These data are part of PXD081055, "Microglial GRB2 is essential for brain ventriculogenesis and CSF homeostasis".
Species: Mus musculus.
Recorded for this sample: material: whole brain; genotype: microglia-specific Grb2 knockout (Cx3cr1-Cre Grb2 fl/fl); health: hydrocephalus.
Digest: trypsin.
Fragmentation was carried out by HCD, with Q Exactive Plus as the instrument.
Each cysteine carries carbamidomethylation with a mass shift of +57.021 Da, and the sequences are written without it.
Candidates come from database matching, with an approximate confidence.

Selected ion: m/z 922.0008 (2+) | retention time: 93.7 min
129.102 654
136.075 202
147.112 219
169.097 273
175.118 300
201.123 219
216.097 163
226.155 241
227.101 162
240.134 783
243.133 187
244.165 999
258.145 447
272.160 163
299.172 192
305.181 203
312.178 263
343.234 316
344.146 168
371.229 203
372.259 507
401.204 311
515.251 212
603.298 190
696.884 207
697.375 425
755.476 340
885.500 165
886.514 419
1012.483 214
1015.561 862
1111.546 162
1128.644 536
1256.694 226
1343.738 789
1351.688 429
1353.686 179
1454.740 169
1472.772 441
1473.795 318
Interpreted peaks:
129.102  y_1-H2O
147.112  y_1
169.097  b_2-H2O
216.097  int. SQ
226.155  y_2-H2O
240.134  b_3-H2O
243.133  int. LE
244.165  y_2
258.145  b_3
272.160  int. SAL
343.234  a_4
371.229  b_4
372.259  y_3
401.204  int. SALE
755.476  y_7
886.514  y_8
1015.561  y_9
1128.644  y_10
1256.694  y_11
1343.738  y_12
1472.772  y_13
Suggested sequence: VSALESQIEMGNIVKPK, probability 99%
PTMs: none; Formula: C80H139N21O26S; Calculated mass: 1841.9921 Da; From protein: Reticulon-4 (Rtn4, Q99P72); Position in protein: 925-941; Protein's organism: Mus musculus; Measured neutral mass: 1841.987 Da; Peptide ends: one end was not made by the enzyme